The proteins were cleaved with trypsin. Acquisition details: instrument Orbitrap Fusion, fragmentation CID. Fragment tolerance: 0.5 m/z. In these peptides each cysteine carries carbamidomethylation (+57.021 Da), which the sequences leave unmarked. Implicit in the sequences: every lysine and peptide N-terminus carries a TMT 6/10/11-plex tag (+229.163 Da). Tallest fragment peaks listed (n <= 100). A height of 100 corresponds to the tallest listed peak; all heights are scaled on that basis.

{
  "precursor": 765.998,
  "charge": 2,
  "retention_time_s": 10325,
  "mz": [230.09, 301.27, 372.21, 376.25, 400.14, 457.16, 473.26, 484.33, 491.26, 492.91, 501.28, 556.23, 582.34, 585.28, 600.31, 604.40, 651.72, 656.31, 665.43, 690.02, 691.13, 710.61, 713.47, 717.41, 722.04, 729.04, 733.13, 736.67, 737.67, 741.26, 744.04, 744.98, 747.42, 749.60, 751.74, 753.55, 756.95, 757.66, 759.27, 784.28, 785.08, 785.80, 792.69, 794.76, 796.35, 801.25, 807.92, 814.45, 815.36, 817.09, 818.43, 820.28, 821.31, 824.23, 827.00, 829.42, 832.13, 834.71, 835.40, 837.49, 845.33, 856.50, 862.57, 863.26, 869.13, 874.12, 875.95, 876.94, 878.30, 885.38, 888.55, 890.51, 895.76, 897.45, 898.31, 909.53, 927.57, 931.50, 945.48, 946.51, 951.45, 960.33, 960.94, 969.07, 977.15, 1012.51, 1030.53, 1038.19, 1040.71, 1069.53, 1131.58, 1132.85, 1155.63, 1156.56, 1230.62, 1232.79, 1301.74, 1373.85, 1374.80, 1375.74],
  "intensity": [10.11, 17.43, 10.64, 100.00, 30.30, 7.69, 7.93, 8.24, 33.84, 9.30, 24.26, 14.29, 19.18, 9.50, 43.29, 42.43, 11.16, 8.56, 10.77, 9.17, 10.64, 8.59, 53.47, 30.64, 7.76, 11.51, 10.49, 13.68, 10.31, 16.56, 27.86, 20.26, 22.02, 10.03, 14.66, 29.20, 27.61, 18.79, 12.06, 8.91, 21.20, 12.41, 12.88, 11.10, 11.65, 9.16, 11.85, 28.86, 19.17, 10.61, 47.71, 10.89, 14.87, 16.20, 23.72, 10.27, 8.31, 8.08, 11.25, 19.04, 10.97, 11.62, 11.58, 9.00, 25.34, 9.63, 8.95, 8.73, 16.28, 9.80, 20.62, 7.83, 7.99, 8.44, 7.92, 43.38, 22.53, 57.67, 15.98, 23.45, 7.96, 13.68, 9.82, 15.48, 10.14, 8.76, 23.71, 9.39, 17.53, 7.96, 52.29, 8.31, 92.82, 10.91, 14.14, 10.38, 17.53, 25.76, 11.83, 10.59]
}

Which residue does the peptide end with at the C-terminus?
K (lysine).

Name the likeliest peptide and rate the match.
AVTVLTLLDK - very high

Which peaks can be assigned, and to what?
376.25  y1
1155.63  b9
931.50  y6
713.47  b5
1131.58  y8
818.43  y5
909.53  b7-H2O
600.31  b4
604.40  y3
491.26  y2
717.41  y4
400.14  b2
814.45  b6
756.95  precursor-H2O²⁺
501.28  b3
1030.53  y7
927.57  b7
582.34  b4-H2O
815.36  b6 isotope
1040.71  b8
301.27  b1
1230.62  y9
796.35  b6-H2O
1156.56  b9 isotope
372.21  a2
457.16  y6-H2O²⁺

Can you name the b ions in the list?
b1, b2, b3, b4, b5, b6, b7, b8 and b9.